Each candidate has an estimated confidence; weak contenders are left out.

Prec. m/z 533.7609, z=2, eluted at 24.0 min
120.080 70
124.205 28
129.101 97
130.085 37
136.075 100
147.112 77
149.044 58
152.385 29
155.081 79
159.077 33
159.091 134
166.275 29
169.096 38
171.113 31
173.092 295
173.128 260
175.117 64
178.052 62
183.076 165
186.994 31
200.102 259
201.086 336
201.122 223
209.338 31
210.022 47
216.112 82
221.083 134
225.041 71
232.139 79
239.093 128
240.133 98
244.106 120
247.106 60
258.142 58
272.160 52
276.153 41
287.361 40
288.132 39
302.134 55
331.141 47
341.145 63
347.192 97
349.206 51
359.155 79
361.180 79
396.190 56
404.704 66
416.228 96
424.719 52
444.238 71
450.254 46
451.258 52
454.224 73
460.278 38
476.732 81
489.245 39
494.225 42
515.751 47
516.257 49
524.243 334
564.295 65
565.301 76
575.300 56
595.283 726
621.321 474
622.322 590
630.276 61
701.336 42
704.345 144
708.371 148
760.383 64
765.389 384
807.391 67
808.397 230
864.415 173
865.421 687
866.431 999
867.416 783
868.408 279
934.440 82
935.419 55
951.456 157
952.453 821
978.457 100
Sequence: AETGIAYEGR
ID confidence: 99%
Modified residues: none; Theoretical neutral mass: 1065.5091 Da; Precursor mass error: -1.7 ppm; Explained intensity: 34%; Neutral mass: 1065.507 Da
Matched peaks:
- y1, 175.117
- y2, 232.139
- y3, 361.180
- y4, 524.243
- y5, 595.283
- y6, 708.371
- y7, 765.389
- y8, 866.431
- b2, 201.086
- b3, 302.134
- b4, 359.155
- y8-H2O(2+), 424.719
- y9-NH3, 978.457
- y9-H2O(2+), 489.245
- b2-H2O, 183.076
- b4-H2O, 341.145
- b5-H2O, 454.224
- a2, 173.092
- int(TGI), 272.160
- imm. Y, 136.075

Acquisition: The protease used was trypsin. Mass spectrometer: LTQ Orbitrap Elite. Fragmentation method: HCD.